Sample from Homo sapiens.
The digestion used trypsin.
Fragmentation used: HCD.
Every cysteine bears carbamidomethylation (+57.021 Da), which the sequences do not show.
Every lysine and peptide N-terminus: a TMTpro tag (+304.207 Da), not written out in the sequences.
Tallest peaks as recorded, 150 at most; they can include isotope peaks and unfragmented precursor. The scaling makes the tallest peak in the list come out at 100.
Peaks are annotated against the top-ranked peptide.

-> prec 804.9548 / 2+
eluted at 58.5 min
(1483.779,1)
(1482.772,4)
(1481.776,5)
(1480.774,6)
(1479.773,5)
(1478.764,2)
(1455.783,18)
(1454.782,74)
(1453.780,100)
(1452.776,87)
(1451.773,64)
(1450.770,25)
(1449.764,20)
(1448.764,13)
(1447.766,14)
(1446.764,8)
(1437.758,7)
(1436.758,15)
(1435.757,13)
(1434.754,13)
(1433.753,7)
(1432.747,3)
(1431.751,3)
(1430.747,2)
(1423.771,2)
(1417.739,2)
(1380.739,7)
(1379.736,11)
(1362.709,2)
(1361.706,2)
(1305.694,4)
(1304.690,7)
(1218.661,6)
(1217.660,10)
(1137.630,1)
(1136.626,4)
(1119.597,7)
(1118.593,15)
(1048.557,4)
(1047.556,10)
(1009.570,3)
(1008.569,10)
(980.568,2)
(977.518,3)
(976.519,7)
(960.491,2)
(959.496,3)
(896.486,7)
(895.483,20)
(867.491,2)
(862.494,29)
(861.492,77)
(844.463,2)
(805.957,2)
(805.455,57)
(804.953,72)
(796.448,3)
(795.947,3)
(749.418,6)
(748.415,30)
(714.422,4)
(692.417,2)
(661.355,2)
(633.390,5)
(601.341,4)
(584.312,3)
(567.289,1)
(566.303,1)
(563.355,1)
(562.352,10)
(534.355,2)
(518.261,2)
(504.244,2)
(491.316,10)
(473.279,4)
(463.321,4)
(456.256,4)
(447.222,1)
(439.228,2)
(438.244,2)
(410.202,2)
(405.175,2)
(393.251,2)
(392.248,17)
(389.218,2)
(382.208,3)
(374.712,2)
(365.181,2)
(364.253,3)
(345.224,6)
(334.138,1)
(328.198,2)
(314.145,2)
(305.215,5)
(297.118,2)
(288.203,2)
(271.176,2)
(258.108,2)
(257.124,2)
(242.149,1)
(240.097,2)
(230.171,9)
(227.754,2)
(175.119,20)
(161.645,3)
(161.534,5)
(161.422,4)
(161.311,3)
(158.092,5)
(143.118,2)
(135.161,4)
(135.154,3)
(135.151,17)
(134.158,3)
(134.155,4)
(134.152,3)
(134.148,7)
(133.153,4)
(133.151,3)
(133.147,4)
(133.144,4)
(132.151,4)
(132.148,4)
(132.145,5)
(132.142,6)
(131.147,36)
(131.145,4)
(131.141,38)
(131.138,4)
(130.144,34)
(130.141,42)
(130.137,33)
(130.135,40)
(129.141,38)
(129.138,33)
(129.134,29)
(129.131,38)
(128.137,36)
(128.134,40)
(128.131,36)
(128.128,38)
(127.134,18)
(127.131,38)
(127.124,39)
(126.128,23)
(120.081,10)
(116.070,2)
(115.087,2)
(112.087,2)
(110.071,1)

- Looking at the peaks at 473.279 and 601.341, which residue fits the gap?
  A difference of 128.062 is observed; it matches glutamine (Q), residue mass 128.059.

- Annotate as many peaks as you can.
  Imm-R-NH3 = 112.087; Imm-F = 120.081; reporter ion = 126.128; reporter ion = 127.124; reporter ion = 127.131; reporter ion = 127.134; reporter ion = 128.128; reporter ion = 128.131; reporter ion = 128.134; reporter ion = 128.137; reporter ion = 129.131; reporter ion = 129.134; reporter ion = 129.138; reporter ion = 129.141; reporter ion = 130.135; reporter ion = 130.137; reporter ion = 130.141; reporter ion = 130.144; reporter ion = 131.138; reporter ion = 131.141; reporter ion = 131.145; reporter ion = 131.147; reporter ion = 132.142; reporter ion = 132.145; reporter ion = 132.148; reporter ion = 132.151; reporter ion = 133.144; reporter ion = 133.147; reporter ion = 133.151; reporter ion = 133.153; reporter ion = 134.148; reporter ion = 134.152; reporter ion = 134.155; reporter ion = 134.158; reporter ion = 135.151; reporter ion = 135.154; reporter ion = 135.161; y1-NH3 = 158.092; y1 = 175.119; internal VAA = 242.149; internal AAD = 258.108; y2-NH3 = 271.176; y2 = 288.203; intact tag = 305.215; internal QQG = 314.145; y3-NH3 = 328.198; internal ADF = 334.138; y3 = 345.224; a1 = 364.253; internal FIQ = 389.218; b1 = 392.248; b1 iso1 = 393.251; internal AADF = 405.175; internal ADFI = 447.222; y4-NH3 = 456.256; a2 = 463.321; y4 = 473.279; b2 = 491.316; internal DFIQ = 504.244; a3 = 534.355; b3 = 562.352; b3 iso1 = 563.355; y5-NH3 = 584.312; y5 = 601.341; b4 = 633.390; y6 = 714.422; b5 = 748.415; b5 iso1 = 749.418; precursor-H2O²⁺ = 795.947; precursor-NH3²⁺ = 796.448; precursor²⁺ = 804.953; precursor²⁺ iso1 = 805.455; precursor²⁺ iso2 = 805.957; y7-NH3 = 844.463; y7 = 861.492; y7 iso1 = 862.494; a6 = 867.491; b6 = 895.483; b6 iso1 = 896.486; y8-NH3 = 959.496; y8-NH3 iso1 = 960.491; y8 = 976.519; y8 iso1 = 977.518; a7 = 980.568; b7 = 1008.569; b7 iso1 = 1009.570; y9 = 1047.556; y9 iso1 = 1048.557; y10 = 1118.593; y10 iso1 = 1119.597; b8 = 1136.626; b8 iso1 = 1137.630; y11 = 1217.660; y11 iso1 = 1218.661; b10-NH3 = 1304.690; b10-NH3 iso1 = 1305.694

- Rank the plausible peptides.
  SVAADFIQQGIR
Confidence: firm

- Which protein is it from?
  Dehydrogenase/reductase SDR family member 6 (BDH2, Q9BUT1), residues 160 to 171.

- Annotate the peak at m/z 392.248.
  m/z 392.248 represents b1, namely the first residue (S), charge 1+.